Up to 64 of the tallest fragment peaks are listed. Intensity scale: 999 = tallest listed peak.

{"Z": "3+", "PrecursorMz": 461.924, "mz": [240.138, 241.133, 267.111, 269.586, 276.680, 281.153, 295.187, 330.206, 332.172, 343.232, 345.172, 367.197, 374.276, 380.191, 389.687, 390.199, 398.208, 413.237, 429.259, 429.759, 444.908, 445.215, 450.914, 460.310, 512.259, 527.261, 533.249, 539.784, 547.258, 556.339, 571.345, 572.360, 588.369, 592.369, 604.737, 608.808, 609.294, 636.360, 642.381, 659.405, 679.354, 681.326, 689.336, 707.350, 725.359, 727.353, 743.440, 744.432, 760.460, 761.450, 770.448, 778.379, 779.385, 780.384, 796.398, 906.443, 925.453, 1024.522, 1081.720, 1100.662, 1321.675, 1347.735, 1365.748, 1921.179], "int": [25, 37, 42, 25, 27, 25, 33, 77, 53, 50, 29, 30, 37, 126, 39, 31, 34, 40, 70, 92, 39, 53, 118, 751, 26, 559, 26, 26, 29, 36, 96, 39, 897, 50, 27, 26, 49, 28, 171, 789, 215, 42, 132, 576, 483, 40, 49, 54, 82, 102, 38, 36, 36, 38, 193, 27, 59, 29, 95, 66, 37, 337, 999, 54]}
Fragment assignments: 460.310 (y3+) | 588.369 (y4+) | 659.405 (y5+) | 330.206 (y5++) | 760.460 (y6+) | 429.259 (y7++) | 267.111 (b2+) | 380.191 (b3+) | 527.261 (b4+) | 725.359 (b6+) | 796.398 (b7+) | 512.259 (b9++) | 343.232 (y2-H2O+) | 571.345 (y4-NH3+) | 642.381 (y5-NH3+) | 707.350 (b6-H2O+) | 778.379 (b7-H2O+) | 906.443 (b8-H2O+) | 779.385 (b7-H2O+ M+1)
Possible peptides:
1. EHLFPTAQVK[+86.0368]K (prob. 0.75)
2. EHLFPTAQVKK[+86.0368] (prob. 0.15)
Protein match: Short-chain specific acyl-CoA dehydrogenase, mitochondrial (Acads, Q07417)
Species: Mus musculus
Measured neutral mass: 1382.750 Da

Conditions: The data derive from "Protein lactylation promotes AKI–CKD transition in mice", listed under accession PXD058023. Organism(s): Mus musculus. Conditions of this sample: material: kidney. The protein sample was treated with trypsin for digestion. Instrument = timsTOF Pro. Peaks come from MaxQuant's processed lists, in which most multiply charged fragments are given as 1+.